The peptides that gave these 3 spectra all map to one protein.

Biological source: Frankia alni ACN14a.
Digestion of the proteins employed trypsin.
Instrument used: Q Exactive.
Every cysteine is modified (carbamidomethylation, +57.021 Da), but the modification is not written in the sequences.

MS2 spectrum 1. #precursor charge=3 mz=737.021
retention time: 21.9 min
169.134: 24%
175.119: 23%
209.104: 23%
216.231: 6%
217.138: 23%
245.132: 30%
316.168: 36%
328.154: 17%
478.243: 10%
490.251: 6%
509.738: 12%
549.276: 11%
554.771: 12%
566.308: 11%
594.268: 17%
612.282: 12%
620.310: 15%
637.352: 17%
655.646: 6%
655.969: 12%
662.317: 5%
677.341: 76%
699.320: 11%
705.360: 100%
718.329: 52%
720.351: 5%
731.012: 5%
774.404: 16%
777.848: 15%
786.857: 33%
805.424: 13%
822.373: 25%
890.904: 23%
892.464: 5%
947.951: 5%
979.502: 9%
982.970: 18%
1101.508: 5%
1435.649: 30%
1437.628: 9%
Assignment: LMAIHAHPDDESSKGAATMAR (high, 99%)
Fragment matches: 175.12 is y1 | 478.24 is y4 | 549.28 is y5 | 620.31 is y6 | 677.34 is y7 | 805.42 is y8 | 892.46 is y9 | 979.50 is y10 | 490.25 is y10^2 | 554.77 is y11^2 | 612.28 is y12^2 | 1435.65 is y14 | 718.33 is y14^2 | 786.86 is y15^2 | 822.37 is y16^2 | 890.90 is y17^2 | 982.97 is y19^2 | 655.65 is y19^3 | 699.32 is y20^3 | 245.13 is b2 | 316.17 is b3 | 566.31 is b5 | 637.35 is b6 | 774.40 is b7 | 1101.51 is b10 | 777.85 is y15-18^2 | 217.14 is a2 | 731.01 is precursor-18^3 | 209.10 is int(HA)

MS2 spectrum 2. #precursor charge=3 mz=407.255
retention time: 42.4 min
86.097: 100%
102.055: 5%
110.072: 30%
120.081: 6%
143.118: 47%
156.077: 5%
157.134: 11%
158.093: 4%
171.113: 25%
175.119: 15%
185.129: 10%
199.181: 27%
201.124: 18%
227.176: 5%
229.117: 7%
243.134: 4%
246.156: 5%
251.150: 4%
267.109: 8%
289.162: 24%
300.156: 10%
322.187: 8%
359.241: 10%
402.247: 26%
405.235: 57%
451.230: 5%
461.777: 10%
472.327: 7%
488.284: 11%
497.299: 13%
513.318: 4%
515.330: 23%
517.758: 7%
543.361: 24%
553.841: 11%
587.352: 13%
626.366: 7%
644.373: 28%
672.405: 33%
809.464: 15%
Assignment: ILALHEALLAR (high, 99%)
Fragment matches: 175.12 is y1 | 246.16 is y2 | 359.24 is y3 | 472.33 is y4 | 543.36 is y5 | 672.41 is y6 | 809.46 is y7 | 405.24 is y7^2 | 461.78 is y8^2 | 497.30 is y9^2 | 553.84 is y10^2 | 227.18 is b2 | 158.09 is y1-17 | 199.18 is a2 | 157.13 is int(LA-28) | 185.13 is int(LA) | 251.15 is int(LH) | 267.11 is int(HE) | 322.19 is int(ALH) | 451.23 is int(ALHE) | 86.10 is imm(L/I) | 102.06 is imm(E) | 110.07 is imm(H)

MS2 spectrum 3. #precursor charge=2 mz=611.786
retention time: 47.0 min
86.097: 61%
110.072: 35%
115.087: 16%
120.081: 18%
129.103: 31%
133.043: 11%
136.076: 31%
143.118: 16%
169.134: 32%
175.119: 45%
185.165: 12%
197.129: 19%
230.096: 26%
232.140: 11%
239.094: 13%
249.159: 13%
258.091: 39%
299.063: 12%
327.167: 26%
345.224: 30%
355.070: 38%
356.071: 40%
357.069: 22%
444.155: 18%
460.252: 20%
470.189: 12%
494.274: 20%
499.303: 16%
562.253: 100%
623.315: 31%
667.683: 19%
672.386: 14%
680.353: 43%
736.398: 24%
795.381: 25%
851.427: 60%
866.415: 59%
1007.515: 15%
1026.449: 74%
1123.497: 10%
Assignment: VPCADWFATR (high, 99%)
Fragment matches: 175.12 is y1 | 494.27 is y4 | 680.35 is y5 | 795.38 is y6 | 866.42 is y7 | 1026.45 is y8 | 1123.50 is y9 | 562.25 is y9^2 | 197.13 is b2 | 169.13 is a2 | 444.16 is int(PCAD) | 120.08 is imm(F) | 133.04 is imm(C(cam))

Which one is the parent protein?
Mycothiol S-conjugate amidase (mca, Q0RCI9).

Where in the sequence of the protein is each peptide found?
LMAIHAHPDDESSKGAATMAR (115-135), ILALHEALLAR (299-309), VPCADWFATR (336-345).

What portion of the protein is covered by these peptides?
They cover 10% of the protein, 42 of its 400 residues.